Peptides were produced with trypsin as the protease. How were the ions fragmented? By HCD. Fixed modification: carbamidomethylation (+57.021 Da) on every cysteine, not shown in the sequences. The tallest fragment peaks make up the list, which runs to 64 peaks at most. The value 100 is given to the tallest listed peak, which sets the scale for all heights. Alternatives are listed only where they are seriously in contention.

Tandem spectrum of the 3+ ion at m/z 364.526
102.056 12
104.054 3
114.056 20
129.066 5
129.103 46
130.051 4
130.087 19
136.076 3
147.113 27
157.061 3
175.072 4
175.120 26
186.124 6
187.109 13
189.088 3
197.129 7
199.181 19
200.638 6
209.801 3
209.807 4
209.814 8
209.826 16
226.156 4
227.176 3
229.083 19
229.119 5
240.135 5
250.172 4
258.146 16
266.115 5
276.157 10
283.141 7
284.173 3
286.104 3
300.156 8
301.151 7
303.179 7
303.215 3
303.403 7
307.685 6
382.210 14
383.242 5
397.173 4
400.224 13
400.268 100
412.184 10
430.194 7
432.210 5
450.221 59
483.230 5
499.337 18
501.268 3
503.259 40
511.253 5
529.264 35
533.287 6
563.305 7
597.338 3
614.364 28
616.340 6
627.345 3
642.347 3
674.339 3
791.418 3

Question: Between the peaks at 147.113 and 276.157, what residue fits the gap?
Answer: The match is glutamate (E): gap 129.044, residue mass 129.043.

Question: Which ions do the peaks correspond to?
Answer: 147.113 y1 +K, 276.157 y2 +E, 450.221 y4 +SS, 563.305 y5 +I, 791.418 y7 +VE, 301.151 b3 +DGK, 400.224 b4 +V, 529.264 b5 +E, 642.347 b6 +I, 129.103 y1-H2O, 130.087 y1-NH3, 258.146 y2-H2O, 432.210 y4-H2O, 674.339 y6-H2O, 283.141 b3-H2O, 382.210 b4-H2O, 511.253 b5-H2O, 501.268 a5, 102.056 imm(E)

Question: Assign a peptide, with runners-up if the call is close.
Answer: DGKVEISSEK [0.99]

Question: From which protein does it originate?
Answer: Succinyl-CoA:3-ketoacid-coenzyme A transferase, mitochondrial (Scot, Q9W058), residues 171 to 180 (shared; other genes: 1).